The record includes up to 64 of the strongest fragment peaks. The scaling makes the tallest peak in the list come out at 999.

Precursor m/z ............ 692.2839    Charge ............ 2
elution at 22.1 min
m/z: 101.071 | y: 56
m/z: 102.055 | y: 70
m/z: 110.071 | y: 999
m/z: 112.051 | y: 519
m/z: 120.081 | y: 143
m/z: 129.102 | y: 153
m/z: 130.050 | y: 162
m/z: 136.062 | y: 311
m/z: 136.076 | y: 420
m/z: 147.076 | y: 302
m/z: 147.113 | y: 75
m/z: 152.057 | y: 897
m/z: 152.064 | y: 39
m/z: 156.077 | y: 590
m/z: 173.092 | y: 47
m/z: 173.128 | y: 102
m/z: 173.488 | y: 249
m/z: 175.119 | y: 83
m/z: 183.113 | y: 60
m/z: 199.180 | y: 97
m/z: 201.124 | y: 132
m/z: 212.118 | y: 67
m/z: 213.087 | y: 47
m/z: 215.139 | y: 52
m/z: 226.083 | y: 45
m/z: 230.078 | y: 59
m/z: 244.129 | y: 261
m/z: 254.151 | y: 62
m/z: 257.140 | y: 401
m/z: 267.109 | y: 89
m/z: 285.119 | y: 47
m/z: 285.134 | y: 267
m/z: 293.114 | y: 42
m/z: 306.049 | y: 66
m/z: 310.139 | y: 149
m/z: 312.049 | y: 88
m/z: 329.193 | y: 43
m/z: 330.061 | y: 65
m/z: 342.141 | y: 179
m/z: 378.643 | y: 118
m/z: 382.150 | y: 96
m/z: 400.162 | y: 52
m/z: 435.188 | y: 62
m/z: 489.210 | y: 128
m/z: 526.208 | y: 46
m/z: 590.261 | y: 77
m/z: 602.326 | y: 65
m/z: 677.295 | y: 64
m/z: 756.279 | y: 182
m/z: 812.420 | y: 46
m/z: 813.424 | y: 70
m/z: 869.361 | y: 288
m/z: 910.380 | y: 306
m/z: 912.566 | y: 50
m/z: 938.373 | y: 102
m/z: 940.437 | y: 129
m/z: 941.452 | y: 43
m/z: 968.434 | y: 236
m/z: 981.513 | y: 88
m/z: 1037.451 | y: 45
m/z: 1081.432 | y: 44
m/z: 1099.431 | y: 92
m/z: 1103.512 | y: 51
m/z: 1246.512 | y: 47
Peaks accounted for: 156.077 y1 +H | 285.119 y2 +E | 342.141 y3 +G | 489.210 y4 +F | 590.261 y5 +T | 677.295 y6 +S | 1246.512 y11 | 285.134 b2 +HF | 400.162 b3 +D | 267.109 y2-H2O | 382.150 b3-H2O | 526.208 b5-H2O | 1081.432 b10-H2O | 257.140 a2 | 435.188 int. TFGE | 102.055 immonium E | 110.071 immonium H | 120.081 immonium F | 136.076 immonium Y
Top candidate: HFDGSYSTFGEH [0.99]
Calculated monoisotopic mass: 1382.5527 Da | Precursor mass error: +0.4 ppm | Bonds covered: 9 of 11 | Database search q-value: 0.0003 | Source protein: Alpha-2-macroglobulin (A2M, Q7SIH1) | Protein positions: 1057-1068 | Protein's organism: Bos taurus | Termini: one end was not made by the enzyme

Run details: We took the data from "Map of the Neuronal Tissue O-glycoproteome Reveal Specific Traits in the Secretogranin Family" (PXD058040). Derived from Homo sapiens. Conditions of this sample: strain: SH-SY5Y; material: conditioned culture medium (secretome); genotype: wild type; medium: serum-free RPMI. Enzyme used for proteolysis: trypsin. Fragmentation was carried out by HCD, with Orbitrap Fusion as the instrument.